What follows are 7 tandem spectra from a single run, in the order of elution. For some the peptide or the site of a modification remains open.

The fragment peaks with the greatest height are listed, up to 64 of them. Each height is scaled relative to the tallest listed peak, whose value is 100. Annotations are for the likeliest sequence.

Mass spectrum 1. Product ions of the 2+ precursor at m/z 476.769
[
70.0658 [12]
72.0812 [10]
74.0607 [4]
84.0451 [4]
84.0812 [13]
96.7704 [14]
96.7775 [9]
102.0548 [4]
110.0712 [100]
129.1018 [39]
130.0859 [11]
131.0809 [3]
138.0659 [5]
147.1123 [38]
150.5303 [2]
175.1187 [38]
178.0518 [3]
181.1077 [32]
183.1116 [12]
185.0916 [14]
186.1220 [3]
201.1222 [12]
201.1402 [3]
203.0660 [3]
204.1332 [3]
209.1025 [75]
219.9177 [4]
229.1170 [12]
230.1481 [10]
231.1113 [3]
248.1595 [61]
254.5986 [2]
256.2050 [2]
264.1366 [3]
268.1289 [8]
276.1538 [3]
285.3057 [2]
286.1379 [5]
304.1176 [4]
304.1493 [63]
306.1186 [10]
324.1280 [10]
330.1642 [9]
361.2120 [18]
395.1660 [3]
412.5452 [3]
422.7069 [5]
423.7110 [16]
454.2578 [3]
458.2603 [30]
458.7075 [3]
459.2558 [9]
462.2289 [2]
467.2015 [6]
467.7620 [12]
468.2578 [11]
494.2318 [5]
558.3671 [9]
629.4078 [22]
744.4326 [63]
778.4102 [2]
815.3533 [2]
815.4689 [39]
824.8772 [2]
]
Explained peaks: 72.0812 immonium V, 110.0712 immonium H, 175.1187 y(1), 181.1077 a(2), 209.1025 b(2), 286.1379 DAV internal, 306.1186 b(3)-H2O, 324.1280 b(3), 395.1660 b(4), 467.7620 precursor-H2O++, 468.2578 precursor-NH3++, 494.2318 b(5), 558.3671 y(4), 629.4078 y(5), 744.4326 y(6), 778.4102 b(7), 815.4689 y(7)
Putative peptide: HADAVVK(cam)R, moderate, 75%

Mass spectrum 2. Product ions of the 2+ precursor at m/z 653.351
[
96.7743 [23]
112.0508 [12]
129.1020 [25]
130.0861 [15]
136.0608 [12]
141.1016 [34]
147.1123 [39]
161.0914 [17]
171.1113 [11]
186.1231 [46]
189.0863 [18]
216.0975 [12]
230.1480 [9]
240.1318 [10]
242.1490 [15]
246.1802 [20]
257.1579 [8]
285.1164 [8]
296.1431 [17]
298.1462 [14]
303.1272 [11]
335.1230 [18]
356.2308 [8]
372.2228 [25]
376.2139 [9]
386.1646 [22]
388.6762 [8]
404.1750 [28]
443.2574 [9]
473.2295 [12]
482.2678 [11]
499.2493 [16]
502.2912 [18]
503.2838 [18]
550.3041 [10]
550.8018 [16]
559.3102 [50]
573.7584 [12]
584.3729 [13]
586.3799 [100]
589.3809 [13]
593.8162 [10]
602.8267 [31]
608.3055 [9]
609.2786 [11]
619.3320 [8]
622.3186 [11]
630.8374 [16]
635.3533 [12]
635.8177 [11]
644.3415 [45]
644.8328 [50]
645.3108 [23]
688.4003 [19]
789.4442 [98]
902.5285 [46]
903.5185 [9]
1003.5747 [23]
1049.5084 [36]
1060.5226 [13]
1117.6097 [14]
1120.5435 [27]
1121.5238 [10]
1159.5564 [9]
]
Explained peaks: 129.1020 y(1)-H2O, 130.0861 y(1)-NH3, 147.1123 y(1), 161.0914 a(2), 189.0863 b(2), 216.0975 NT internal, 246.1802 y(2), 285.1164 b(3)-H2O, 303.1272 b(3), 356.2308 y(3)-H2O, 386.1646 b(4)-H2O, 404.1750 b(4), 443.2574 y(7)-NH3++, 499.2493 b(5)-H2O, 502.2912 y(8)++, 503.2838 y(4), 550.3041 y(9)-H2O++, 550.8018 y(9)-NH3++, 559.3102 y(9)++, 602.8267 y(10)++, 644.3415 precursor-H2O++, 644.8328 precursor-NH3++, 688.4003 y(5), 789.4442 y(6), 902.5285 y(7), 1003.5747 y(8), 1060.5226 b(9), 1117.6097 y(9)
Putative peptide: TSNTITK(cam)EQVK, moderate, 75%

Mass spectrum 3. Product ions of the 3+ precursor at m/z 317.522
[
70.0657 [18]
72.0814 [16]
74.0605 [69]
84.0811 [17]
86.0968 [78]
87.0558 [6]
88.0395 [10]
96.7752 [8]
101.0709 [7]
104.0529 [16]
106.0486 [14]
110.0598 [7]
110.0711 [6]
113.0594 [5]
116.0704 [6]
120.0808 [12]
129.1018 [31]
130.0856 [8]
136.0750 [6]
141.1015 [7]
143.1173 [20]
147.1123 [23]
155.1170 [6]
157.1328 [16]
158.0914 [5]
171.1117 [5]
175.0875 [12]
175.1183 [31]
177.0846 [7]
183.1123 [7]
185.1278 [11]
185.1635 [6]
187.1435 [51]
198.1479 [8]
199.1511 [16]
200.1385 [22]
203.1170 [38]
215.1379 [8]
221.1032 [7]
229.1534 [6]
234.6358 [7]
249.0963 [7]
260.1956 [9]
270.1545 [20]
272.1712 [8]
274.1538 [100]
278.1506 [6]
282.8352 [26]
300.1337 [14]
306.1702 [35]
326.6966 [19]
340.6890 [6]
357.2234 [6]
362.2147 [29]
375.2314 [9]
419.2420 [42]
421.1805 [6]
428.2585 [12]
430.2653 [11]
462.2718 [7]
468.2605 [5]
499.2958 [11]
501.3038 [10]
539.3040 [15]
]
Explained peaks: 72.0814 immonium V, 86.0968 immonium L/I, 87.0558 a(1), 110.0711 immonium H, 158.0914 y(1)-NH3, 175.1183 y(1), 200.1385 a(2), 234.6358 y(3)++, 270.1545 y(4)++, 326.6966 y(5)++, 362.2147 y(6)++, 468.2605 y(3), 539.3040 y(4)
Putative peptide: NIALAH(cam)VR, moderate, 75%

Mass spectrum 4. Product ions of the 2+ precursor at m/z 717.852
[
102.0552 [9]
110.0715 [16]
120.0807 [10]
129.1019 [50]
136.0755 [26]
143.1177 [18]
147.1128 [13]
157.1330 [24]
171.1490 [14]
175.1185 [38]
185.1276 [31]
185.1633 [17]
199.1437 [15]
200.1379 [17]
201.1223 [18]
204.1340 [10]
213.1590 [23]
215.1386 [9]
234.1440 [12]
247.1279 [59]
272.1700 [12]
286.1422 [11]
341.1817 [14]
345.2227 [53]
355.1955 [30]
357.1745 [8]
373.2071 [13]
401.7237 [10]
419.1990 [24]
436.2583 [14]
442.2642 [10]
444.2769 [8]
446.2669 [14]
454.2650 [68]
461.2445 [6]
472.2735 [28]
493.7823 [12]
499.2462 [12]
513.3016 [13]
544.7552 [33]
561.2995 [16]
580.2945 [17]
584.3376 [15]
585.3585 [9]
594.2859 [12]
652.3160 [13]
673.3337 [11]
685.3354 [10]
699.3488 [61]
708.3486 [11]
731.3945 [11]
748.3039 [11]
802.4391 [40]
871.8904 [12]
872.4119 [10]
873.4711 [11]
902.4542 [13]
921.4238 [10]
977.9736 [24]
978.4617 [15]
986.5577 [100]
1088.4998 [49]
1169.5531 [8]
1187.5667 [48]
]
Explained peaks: 102.0552 immonium E, 200.1379 b(2), 247.1279 y(2), 341.1817 b(8)-NH3++, 442.2642 b(4), 513.3016 b(5), 544.7552 b(11)++, 584.3376 b(6), 594.2859 b(12)++, 708.3486 precursor-H2O++, 1088.4998 b(11), 1169.5531 b(12)-H2O, 1187.5667 b(12)
Putative peptide: AKIEAAGGTC(cam)EVLD with an M+1 precursor, strong, 85%

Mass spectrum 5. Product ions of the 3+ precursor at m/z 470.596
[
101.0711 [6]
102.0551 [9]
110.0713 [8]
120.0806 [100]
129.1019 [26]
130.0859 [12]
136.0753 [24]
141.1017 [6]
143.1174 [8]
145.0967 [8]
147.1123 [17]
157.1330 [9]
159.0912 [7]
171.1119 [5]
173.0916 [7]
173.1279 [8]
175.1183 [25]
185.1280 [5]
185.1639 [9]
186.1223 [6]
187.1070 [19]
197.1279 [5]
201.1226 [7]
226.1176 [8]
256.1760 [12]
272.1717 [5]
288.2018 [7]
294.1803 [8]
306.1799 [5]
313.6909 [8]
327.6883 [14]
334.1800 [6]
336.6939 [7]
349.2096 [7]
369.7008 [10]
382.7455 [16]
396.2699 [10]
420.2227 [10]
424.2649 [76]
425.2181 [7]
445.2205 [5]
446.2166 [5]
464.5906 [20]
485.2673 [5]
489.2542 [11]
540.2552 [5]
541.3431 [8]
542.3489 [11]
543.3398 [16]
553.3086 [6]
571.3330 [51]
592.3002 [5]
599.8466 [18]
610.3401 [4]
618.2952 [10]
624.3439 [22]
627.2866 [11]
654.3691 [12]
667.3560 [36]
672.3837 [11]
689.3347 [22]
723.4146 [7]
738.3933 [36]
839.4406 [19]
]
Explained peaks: 120.0806 b(2)-NH3++, 129.1019 y(1)-H2O, 130.0859 y(1)-NH3, 145.0967 TA-CO internal, 147.1123 y(1), 173.0916 TA internal, 197.1279 VP internal, 256.1760 b(2), 294.1803 y(2), 327.6883 b(6)-H2O++, 334.1800 y(5)++, 336.6939 b(6)++, 369.7008 y(6)++, 396.2699 a(4), 420.2227 y(7)++, 424.2649 b(4), 425.2181 y(3), 445.2205 AGK(cam)M internal, 464.5906 precursor-H2O+++, 543.3398 a(5), 571.3330 b(5), 610.3401 y(4), 654.3691 b(6)-H2O, 667.3560 y(5), 672.3837 b(6), 738.3933 y(6), 839.4406 y(7)
Putative peptide: RVPAFTAGK(cam)MFK, moderate, 70%

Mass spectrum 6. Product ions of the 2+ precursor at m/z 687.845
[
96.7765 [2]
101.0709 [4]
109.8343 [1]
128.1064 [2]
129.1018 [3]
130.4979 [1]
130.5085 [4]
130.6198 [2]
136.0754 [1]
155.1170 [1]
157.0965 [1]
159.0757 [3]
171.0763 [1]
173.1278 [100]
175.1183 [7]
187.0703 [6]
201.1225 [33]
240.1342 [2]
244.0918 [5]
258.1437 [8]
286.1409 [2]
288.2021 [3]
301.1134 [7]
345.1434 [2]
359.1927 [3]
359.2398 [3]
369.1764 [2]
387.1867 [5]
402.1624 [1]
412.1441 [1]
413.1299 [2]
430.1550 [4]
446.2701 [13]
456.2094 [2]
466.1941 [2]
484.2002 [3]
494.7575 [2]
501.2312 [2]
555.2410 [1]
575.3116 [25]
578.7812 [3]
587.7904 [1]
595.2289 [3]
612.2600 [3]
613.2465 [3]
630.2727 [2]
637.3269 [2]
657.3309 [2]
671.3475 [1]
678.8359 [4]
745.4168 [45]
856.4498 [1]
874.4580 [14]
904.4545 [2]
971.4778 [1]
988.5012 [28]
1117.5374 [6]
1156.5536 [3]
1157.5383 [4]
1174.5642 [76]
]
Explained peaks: 129.1018 VG-CO internal, 157.0965 VG internal, 159.0757 SA internal, 173.1278 a(2), 175.1183 y(1), 187.0703 GE internal, 201.1225 b(2), 240.1342 b(3)-H2O, 244.0918 EN internal, 258.1437 b(3), 286.1409 VGE internal, 288.2021 y(2), 301.1134 GEN internal, 359.1927 a(4), 359.2398 y(3), 369.1764 b(4)-H2O, 387.1867 b(4), 430.1550 GENE internal, 446.2701 y(4), 484.2002 b(5)-NH3, 494.7575 y(9)++, 501.2312 b(5), 575.3116 y(5), 578.7812 y(11)-H2O++, 587.7904 y(11)++, 612.2600 b(6)-H2O, 613.2465 b(6)-NH3, 630.2727 b(6), 637.3269 y(12)++, 678.8359 precursor-H2O++, 745.4168 y(7), 856.4498 y(8)-H2O, 874.4580 y(8), 971.4778 y(9)-NH3, 988.5012 y(9), 1117.5374 y(10), 1156.5536 y(11)-H2O, 1157.5383 y(11)-NH3, 1174.5642 y(11)
Putative peptide: TVGENEGIESALR, very strong, 99%

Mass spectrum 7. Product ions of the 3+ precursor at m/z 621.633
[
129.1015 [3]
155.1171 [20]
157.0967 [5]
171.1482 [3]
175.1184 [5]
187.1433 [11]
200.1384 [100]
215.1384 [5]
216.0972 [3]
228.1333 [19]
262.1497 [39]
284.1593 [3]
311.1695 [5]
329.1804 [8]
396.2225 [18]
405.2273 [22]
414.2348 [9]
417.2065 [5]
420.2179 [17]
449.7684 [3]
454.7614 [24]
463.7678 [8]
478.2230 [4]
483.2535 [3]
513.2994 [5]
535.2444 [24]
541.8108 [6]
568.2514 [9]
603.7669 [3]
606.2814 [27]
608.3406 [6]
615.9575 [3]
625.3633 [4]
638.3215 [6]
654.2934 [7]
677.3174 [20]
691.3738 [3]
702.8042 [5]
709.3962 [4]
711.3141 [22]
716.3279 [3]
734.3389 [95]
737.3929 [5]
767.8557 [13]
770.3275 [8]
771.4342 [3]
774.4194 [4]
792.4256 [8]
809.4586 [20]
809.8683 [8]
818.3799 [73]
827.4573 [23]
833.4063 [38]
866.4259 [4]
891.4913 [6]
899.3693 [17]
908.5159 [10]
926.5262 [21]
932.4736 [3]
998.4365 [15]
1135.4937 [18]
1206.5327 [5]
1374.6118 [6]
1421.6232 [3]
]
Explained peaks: 175.1184 y(1), 187.1433 IT-CO internal, 200.1384 a(2), 215.1384 IT internal, 216.0972 NT internal, 228.1333 b(2), 262.1497 y(2), 311.1695 b(3)-H2O, 329.1804 b(3), 478.2230 y(4), 568.2514 y(9)++, 603.7669 y(10)++, 615.9575 precursor-NH3+++, 654.2934 y(11)++, 702.8042 y(12)-NH3++, 711.3141 y(12)++, 767.8557 y(13)++, 770.3275 y(6), 809.8683 y(14)-NH3++, 818.3799 y(14)++, 899.3693 y(7), 998.4365 y(8), 1135.4937 y(9), 1206.5327 y(10), 1421.6232 y(12)
Putative peptide: (cam)-GITINTAHVEYETDSR, moderate, 65%

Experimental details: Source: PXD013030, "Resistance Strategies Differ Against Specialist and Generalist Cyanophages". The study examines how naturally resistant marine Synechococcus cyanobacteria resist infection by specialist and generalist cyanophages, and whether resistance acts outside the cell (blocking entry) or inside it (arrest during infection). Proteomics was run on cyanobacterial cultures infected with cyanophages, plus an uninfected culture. Recorded for this sample: organism: Synechococcus; treatment: cyanophage infection. The proteins had been digested by trypsin. MS/MS on Q Exactive, fragmentation by HCD.